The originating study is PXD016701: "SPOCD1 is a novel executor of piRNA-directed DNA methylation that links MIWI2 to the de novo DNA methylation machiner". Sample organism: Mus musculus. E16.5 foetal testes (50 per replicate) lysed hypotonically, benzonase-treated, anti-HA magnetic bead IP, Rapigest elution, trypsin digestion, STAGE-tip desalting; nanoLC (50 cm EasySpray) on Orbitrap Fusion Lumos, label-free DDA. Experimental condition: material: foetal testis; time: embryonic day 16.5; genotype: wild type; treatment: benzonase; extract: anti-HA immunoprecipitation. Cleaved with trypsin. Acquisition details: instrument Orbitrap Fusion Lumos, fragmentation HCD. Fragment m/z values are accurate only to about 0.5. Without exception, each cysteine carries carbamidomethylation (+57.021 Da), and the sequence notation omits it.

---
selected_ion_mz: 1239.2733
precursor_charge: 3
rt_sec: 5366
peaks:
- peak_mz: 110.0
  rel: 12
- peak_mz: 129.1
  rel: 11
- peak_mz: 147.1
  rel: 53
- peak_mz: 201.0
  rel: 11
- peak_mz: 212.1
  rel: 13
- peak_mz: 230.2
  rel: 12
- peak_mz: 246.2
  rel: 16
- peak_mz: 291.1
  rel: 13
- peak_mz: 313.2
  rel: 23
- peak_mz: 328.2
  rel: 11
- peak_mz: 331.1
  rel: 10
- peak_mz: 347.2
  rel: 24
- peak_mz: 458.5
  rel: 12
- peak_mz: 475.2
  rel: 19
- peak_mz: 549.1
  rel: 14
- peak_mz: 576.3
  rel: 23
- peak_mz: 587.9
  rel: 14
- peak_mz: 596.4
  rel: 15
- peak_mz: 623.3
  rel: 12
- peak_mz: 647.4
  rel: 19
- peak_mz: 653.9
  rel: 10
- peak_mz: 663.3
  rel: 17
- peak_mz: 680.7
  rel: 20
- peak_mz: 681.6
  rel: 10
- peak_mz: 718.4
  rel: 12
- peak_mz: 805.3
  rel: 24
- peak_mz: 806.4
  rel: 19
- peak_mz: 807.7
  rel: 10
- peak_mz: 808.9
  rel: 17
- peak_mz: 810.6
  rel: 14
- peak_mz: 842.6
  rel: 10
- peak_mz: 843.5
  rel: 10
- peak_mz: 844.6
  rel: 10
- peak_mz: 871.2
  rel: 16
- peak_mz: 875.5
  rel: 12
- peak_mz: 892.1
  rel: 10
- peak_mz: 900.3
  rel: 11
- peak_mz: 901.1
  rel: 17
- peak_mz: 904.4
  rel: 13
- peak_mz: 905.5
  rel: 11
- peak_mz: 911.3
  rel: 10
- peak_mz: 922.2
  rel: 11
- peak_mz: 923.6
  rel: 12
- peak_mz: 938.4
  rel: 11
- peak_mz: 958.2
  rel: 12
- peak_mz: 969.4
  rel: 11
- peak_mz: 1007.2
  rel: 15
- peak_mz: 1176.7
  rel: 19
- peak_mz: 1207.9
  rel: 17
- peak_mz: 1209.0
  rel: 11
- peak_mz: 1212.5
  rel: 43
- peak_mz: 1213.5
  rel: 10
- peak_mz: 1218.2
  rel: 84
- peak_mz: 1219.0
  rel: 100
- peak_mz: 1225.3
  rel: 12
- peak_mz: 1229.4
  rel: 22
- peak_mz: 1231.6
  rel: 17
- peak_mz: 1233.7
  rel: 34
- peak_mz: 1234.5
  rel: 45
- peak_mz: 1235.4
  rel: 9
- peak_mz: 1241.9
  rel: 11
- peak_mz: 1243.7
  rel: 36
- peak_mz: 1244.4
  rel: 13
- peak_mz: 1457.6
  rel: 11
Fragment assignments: y1 = 147.1 | y2 = 246.2 | y3 = 347.2 | y4 = 475.2 | y5 = 576.3 | y6 = 647.4 | y7 = 718.4 | y9 = 904.4 | y12 = 1231.6 | y18^2+ = 958.2 | b5 = 663.3 | b12^2+ = 680.7 | y1-H2O = 129.1 | b22-NH3^2+ or b22-H2O^2+ = 1234.5 | imm. H = 110.0
Matches:
- MLM(ox)DRPTQSNIGIQTVDHSLCAPETVSAATQTVK, probability 60%
- M(ox)LMDRPTQSNIGIQTVDHSLCAPETVSAATQTVK, probability 30%